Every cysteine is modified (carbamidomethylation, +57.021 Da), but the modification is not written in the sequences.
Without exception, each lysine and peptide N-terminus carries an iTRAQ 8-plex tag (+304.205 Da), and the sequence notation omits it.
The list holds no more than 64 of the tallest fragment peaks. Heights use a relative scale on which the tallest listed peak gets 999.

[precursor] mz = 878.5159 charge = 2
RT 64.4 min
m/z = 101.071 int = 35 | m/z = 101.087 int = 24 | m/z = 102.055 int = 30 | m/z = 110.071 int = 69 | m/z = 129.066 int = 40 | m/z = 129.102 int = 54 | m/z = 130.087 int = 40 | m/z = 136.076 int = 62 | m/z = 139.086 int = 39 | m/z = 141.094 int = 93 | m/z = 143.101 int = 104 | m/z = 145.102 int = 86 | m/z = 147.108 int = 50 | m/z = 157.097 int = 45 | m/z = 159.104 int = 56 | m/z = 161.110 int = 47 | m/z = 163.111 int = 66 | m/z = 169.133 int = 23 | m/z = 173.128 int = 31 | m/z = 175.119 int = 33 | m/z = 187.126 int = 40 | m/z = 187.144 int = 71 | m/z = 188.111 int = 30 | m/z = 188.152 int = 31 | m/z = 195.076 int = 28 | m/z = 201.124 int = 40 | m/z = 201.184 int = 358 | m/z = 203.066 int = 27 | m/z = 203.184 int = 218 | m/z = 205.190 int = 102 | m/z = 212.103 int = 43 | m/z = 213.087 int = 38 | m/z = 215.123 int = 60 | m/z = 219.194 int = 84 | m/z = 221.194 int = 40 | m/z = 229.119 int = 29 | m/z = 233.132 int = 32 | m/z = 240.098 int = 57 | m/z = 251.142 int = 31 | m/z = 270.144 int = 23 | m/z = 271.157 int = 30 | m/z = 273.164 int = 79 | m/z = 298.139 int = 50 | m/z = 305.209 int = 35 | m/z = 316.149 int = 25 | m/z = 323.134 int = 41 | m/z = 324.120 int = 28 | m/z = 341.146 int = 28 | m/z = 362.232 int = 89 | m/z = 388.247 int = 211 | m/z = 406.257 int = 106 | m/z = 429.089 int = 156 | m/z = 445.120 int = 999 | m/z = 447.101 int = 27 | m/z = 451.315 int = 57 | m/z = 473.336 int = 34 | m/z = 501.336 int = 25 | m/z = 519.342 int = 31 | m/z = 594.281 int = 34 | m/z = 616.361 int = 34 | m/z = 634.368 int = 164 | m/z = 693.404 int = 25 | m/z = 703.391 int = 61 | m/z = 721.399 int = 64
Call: TLDSLEQTIK
Confidence in the match: probable, 90%
Molecular formula: C63[13C]14H134N18[15N]2O25; Calculated monoisotopic mass: 1755.0239 Da; Matched intensity: 14%; Bonds covered: 5 of 9; Neutral mass: 1755.017 Da; Order not shown by the fragments: L5-I9
Fragment assignments:
imm(Q): 101.071
imm(E): 102.055
intact tag: 305.209
b1: 406.257
y1: 451.315
b2-H2O: 501.336
b2: 519.342
b3-H2O: 616.361
b3: 634.368
a4: 693.404
b4-H2O: 703.391
b4: 721.399

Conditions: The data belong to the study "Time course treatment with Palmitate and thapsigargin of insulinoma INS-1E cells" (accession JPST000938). In terms of species, the sample is from Rattus rattus. Sample details: material: INS-1E insulinoma cells; strain: INS-1E. Protease used: trypsin. The mass spectrometer used was LTQ Orbitrap Velos, with HCD as the fragmentation method.